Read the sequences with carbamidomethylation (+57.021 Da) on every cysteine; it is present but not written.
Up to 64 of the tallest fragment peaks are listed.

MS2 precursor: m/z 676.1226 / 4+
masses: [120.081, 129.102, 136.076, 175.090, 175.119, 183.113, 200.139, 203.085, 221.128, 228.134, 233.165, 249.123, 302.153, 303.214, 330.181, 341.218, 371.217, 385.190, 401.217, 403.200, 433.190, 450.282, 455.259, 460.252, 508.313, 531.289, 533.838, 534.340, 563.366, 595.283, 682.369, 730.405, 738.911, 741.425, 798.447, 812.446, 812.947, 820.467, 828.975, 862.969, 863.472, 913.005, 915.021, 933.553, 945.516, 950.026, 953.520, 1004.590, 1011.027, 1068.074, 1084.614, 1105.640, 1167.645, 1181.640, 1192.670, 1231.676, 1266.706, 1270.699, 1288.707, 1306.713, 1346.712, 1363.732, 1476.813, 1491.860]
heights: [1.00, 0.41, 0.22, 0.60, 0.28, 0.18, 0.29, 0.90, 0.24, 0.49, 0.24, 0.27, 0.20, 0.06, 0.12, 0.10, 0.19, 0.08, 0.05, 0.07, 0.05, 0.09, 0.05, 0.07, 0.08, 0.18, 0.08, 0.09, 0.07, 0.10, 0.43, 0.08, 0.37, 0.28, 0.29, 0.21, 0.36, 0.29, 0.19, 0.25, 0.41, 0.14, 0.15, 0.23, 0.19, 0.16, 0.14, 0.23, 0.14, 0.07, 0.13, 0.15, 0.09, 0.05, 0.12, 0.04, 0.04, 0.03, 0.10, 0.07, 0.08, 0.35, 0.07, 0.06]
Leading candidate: INLNLIYDHNPKVFLGNVETFIK
Probability: 90%
PTMs: none; Elemental formula: C127H197N31O34; Theoretical neutral mass: 2700.4639 Da; Error: -1.0 ppm; Share of listed intensity explained: 28%; Cleavages seen: 9 of 22; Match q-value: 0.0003; Organism: Homo sapiens; Residues whose order the peaks leave open: Y7-N10, P11-K12, F14-E19, T20-K23
Labelled peaks: 120.08 imm. F | 129.10 y1-H2O | 136.08 imm. Y | 200.14 a2 | 228.13 b2 | 341.22 b3 | 455.26 b4 | 508.31 y4 | 862.97 y15-H2O++ | 863.47 y22+++ | 1011.03 y17++ | 1167.65 y10 | 1266.71 y11 | 1491.86 y13

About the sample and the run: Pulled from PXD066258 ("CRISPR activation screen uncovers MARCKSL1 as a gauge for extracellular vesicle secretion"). The sample analysed here came from Homo sapiens. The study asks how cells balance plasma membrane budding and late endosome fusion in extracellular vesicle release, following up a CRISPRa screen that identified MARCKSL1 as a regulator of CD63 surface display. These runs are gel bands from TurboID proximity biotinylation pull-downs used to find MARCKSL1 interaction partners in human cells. Proteins were cut into peptides with trypsin. The fragments were produced by HCD.